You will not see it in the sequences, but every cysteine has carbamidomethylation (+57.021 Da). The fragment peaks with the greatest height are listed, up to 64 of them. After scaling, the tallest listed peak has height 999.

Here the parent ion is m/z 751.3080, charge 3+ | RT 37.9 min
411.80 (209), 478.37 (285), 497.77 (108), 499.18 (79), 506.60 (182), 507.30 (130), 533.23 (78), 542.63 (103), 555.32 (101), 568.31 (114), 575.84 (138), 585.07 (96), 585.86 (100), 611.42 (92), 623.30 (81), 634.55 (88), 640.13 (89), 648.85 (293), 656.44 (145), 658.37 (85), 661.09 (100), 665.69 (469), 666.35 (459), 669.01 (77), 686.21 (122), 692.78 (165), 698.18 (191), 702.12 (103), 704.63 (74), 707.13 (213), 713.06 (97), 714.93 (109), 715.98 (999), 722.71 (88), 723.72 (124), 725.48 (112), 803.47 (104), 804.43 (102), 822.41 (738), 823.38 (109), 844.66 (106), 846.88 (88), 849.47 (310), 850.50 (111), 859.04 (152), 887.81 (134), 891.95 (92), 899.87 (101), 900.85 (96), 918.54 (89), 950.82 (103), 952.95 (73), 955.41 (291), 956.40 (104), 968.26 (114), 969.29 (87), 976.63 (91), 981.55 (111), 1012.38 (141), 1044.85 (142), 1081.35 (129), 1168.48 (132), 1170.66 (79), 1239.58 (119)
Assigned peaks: nothing assigned
Proposed peptide: no peptide assigned
Observed mass: 2250.902 Da

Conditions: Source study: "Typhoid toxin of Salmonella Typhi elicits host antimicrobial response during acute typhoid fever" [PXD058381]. The specimen is from Homo sapiens. Recorded for this sample: material: blood plasma, immunodepleted of 14 abundant proteins. Protease: trypsin. The fragmentation method was CID, and the measurements were made on LTQ Orbitrap Elite. Expect fragment mass errors of up to 0.5 m/z.